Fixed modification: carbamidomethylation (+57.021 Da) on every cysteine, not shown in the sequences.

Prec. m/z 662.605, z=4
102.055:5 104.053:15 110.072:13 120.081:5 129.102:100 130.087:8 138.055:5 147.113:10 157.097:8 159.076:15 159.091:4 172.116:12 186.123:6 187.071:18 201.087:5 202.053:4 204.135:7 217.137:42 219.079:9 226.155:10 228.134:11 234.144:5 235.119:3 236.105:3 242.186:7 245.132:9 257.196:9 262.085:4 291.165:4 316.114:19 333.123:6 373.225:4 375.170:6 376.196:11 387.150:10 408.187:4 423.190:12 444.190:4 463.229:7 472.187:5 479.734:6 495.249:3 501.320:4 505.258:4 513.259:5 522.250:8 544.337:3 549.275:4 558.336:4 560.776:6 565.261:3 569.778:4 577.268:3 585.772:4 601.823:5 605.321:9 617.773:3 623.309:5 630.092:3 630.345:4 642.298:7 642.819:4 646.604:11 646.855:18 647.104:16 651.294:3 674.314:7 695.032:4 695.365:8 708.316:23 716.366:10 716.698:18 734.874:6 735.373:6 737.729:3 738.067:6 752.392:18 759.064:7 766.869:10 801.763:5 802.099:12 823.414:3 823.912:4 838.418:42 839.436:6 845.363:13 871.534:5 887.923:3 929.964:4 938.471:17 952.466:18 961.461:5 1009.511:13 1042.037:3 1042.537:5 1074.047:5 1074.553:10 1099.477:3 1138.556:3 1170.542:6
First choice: MLKKPKFELGKLM[Oxidation]ELHGEGSSSGK [almost certain]
Modifications: oxidation on M13
Calculated monoisotopic mass: 2646.3873 Da
Matched intensity: 55%
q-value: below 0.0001
Measured neutral mass: 2646.391 Da
Order taken from the database: M1-L2, P5-K6, G10-K11, M13-E14, G19-S21
Assigned peaks:
102.055 Imm-E
104.053 Imm-M
110.072 Imm-H
120.081 Imm-F
129.102 y1-18
130.087 y1-17
147.113 y1
186.123 y2-18
204.135 y2
217.137 a2
245.132 b2
291.165 y3
373.225 b3
423.190 y9^2+
479.734 y10^2+
501.320 b4
522.250 y6
549.275 y16^3+
558.336 b9^2+
585.772 y12-64^2+
617.773 y12^2+
646.604 parent-64^4+
646.855 parent-64^4+ isotope
647.104 parent-64^4+ 2nd isotope
651.294 y7
674.314 y13^2+
708.316 y8
716.366 y20^3+
716.698 y20^3+ isotope
734.874 y15-64^2+
735.373 y15-64^2+ isotope
759.064 y21^3+
766.869 y15^2+
801.763 y22^3+
802.099 y22^3+ isotope
823.414 y16^2+
823.912 y16^2+ isotope
845.363 y9
887.923 y17^2+
952.466 y18-18^2+
961.461 y18^2+
1042.037 y20-64^2+
1042.537 y20-64^2+ isotope
1074.047 y20^2+
1074.553 y20^2+ isotope
1170.542 y12-64

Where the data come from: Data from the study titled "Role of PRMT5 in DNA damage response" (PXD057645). Sample organism: Homo sapiens. The study examines PRMT5, a symmetric arginine dimethyltransferase, and its interacting nuclear and mitochondrial proteins in human cells, and evaluates arginine methylation of these partners. The peptides come from proteins digested with trypsin. Precursors were fragmented using HCD; instrument: Orbitrap Exploris 240.